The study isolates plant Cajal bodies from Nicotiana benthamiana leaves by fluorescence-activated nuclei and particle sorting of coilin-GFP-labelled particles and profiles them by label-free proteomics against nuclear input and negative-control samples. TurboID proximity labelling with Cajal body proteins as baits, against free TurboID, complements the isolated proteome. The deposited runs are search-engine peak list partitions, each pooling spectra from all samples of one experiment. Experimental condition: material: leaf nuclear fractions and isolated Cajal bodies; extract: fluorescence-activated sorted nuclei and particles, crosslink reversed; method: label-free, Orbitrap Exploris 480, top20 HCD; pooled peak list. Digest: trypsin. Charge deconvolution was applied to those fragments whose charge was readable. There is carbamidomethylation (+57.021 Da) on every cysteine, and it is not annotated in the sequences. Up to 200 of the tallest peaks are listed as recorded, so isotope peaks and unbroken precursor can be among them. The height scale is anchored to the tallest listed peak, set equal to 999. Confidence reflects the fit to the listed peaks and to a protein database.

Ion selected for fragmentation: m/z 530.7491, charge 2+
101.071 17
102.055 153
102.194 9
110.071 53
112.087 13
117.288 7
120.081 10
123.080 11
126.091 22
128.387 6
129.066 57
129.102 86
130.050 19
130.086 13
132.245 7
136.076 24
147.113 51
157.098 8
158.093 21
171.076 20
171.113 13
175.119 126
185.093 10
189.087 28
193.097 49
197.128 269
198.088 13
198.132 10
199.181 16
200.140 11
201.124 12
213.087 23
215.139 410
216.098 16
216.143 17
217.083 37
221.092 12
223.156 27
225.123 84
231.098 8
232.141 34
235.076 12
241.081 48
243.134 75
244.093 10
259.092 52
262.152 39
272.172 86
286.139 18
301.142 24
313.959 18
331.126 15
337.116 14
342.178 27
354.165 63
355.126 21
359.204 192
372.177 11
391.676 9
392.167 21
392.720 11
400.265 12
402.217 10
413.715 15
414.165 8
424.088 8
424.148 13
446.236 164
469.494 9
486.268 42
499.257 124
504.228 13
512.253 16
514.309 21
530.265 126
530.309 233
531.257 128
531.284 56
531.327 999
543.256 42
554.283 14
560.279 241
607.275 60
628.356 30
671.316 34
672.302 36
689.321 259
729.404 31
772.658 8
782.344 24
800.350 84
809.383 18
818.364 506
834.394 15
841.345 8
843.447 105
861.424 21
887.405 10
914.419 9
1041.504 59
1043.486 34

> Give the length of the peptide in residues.
A total of 9 residues.

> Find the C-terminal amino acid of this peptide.
Arginine [R].

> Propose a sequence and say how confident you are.
EIEENSPSR
Conf.: 99%

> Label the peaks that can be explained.
102.055 (a1); 112.087 (imm. R-NH3); 157.098 (internal-SP-CO); 158.093 (y1-NH3); 175.119 (y1); 185.093 (internal-SP); 215.139 (a2); 216.098 (internal-EN-CO); 216.143 (a2 iso1); 225.123 (b2-H2O); 231.098 (internal-EE-CO); 241.081 (internal-EE-H2O); 243.134 (b2); 244.093 (internal-EN); 259.092 (internal-EE); 262.152 (y2); 331.126 (internal-ENS); 342.178 (y3-NH3); 354.165 (b3-H2O); 359.204 (y3); 372.177 (b3); 446.236 (y4); 543.256 (y5-NH3); 560.279 (y5); 671.316 (y6-H2O); 689.321 (y6); 800.350 (y7-H2O); 818.364 (y7); 914.419 (y8-NH3)

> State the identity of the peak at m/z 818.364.
For m/z 818.364, the assignment is y7: the last 7 residues (EENSPSR), charge 1+.

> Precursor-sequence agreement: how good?
Since the calculated m/z is 530.7489, the error works out to +0.4 ppm.

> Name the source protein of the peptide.
Cyclin-T1-4-like (LOC104223956, A0A1U7W5B0, Nicotiana sylvestris), residues 41 to 49 (other genes whose proteins hold it: 2).

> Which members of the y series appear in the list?
y1, y2, y3, y4, y5, y6 and y7.